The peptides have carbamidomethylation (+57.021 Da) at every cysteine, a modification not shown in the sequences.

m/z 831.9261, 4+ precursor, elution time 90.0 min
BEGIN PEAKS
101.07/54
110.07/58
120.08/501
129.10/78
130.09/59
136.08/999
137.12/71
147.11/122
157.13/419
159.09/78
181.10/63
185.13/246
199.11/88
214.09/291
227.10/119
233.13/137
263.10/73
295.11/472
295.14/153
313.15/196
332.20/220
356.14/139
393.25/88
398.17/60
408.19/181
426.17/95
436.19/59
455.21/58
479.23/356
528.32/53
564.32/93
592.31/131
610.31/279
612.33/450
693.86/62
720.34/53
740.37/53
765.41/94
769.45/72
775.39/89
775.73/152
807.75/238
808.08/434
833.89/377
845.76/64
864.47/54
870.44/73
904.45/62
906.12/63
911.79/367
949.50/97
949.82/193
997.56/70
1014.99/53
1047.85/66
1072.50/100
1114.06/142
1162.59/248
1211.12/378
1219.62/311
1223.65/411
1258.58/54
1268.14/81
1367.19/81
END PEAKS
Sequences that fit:
#1 AIFM(+15.99)IPTNPPPTFRKPELWSDNFTDFVK (prob. 99%)
Calculated monoisotopic mass: 3323.6689 Da
Matched intensity: 62%
Species: Homo sapiens
Stretches of unproven order: A1-I2, P6-T7, P11-K15, P16-L18, S20-D21, N22-F23, T24-D25, F26-V27
Explained peaks: {"imm F": 120.08, "internal-FM(+15.99)": 295.11, "y20+++ isotope": 808.08, "a2+": 157.13, "y20++": 1211.12, "y23+++": 911.79, "b4+": 479.23, "b21-NH3++": 1219.62, "y19++": 1162.59, "b2+": 185.13, "y20+++": 807.75, "b3+": 332.20, "internal-PTN": 313.15, "internal-IFM(+15.99)": 408.19, "internal-PTN-H2O": 295.14, "y19+++ isotope": 775.73, "y18++": 1114.06, "b5+": 592.31, "y1+": 147.11, "internal-PE": 227.10, "y9+": 1072.50, "y24+++": 949.50, "a5+": 564.32, "y19+++": 775.39, "y3+": 393.25, "internal-PT": 199.11, "y21++": 1268.14, "y23++": 1367.19, "imm W": 159.09, "y1-H2O+": 129.10, "internal-DF": 263.10, "y7+": 870.44, "y21+++": 845.76, "internal-PT-H2O": 181.10, "b23+++": 906.12, "b8+": 904.45, "y1-NH3+": 130.09, "b15++": 864.47, "y10+": 1258.58, "b5-CH4SO+": 528.32}

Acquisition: This sample is of Homo sapiens origin. Enzyme used for proteolysis: trypsin. Fragmentation type: HCD.